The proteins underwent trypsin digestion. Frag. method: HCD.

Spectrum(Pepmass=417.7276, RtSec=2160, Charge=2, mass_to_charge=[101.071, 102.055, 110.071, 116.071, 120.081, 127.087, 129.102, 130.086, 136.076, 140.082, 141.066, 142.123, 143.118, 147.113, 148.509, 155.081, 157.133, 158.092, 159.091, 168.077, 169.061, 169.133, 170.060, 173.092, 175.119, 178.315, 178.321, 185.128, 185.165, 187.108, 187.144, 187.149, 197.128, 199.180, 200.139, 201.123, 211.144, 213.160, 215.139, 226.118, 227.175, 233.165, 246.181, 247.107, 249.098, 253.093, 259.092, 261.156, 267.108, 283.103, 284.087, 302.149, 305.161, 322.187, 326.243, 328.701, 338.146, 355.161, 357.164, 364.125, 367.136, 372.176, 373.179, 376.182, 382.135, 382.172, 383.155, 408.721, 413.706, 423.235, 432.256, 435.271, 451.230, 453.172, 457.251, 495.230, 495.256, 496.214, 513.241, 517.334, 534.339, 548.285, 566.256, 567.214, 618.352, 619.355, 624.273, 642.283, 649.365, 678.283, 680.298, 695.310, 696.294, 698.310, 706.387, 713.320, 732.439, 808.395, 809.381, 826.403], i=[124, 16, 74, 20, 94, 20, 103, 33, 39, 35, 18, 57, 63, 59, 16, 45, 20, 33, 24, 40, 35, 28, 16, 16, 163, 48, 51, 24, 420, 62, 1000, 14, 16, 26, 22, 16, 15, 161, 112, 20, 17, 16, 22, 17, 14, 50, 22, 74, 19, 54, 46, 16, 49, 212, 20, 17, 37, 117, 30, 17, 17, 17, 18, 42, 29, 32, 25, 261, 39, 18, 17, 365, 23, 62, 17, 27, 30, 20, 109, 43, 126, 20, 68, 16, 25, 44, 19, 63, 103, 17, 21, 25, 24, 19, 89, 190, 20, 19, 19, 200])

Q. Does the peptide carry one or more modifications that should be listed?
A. Nope.

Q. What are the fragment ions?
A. 175.119 is y1, 322.187 is y2, 435.271 is y3, 534.339 is y4, 649.365 is y5, 706.387 is y6, 305.161 is y2-NH3, 168.077 is b2-H2O, 169.061 is b2-NH3, 283.103 is b3-H2O, 284.087 is b3-NH3, 382.172 is b4-H2O, 383.155 is b4-NH3, 495.256 is b5-H2O, 101.071 is a1, 158.092 is a2, 408.721 is precursor-H2O²⁺, 120.081 is F immonium

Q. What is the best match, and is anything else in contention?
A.
1) QGDVLFR (near certain)
Likely also present: TILVIAEHDNK (3+), giving 147.113 is y1, 215.139 is b2, 261.156 is y2, 376.182 is y3, 513.241 is y4, 642.283 is y5, 713.320 is y6, 826.403 is y7